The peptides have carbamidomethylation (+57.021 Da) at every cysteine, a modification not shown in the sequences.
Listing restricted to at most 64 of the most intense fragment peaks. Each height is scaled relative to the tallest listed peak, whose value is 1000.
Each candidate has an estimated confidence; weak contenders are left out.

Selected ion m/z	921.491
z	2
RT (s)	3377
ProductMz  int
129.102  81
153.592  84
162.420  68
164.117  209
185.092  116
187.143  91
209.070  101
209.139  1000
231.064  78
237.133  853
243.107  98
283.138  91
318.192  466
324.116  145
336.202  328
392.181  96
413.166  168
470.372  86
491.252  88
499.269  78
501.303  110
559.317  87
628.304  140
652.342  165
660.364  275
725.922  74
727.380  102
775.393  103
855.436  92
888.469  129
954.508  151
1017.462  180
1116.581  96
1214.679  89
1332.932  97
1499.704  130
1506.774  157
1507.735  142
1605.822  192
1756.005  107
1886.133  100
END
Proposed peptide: HVVYEVQVLDTGNQLK
Certainty: 99%
PTMs: none; Formula: C82H132N22O26; Explained intensity: 65%; Cleavages seen: 10 of 15; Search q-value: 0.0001; Protein match: PepSY domain-containing protein (NITMOv2_2572, A0A0K2GDF8); Precursor neutral mass: 1840.967 Da; Residues the ladder does not order: H1-V2, G12-K16
Peak identities:
- 559.317: y5
- 660.364: y6
- 775.393: y7
- 888.469: y8
- 1214.679: y11
- 1506.774: y13
- 1605.822: y14
- 237.133: b2
- 336.202: b3
- 499.269: b4
- 628.304: b5
- 727.380: b6
- 855.436: b7
- 954.508: b8
- 129.102: y1-H2O
- 318.192: b3-H2O
- 209.139: a2
- 243.107: NQ internal
- 392.181: VYE internal
- 491.252: VVYE internal

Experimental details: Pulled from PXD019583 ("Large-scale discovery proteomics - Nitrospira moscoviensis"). Species sampled: Nitrospira moscoviensis. Experimental condition: run type: fraction series; strain: M-1; genome: NZ_CP011801.1; material: cells; medium: NOB mineral salts medium with nitrite; setting: membrane bioreactor, steady state; extract: soluble protein fraction, high pH reversed-phase fractionated; fraction: high pH fraction 4. The protease here was trypsin. Note that the instrument was Q Exactive.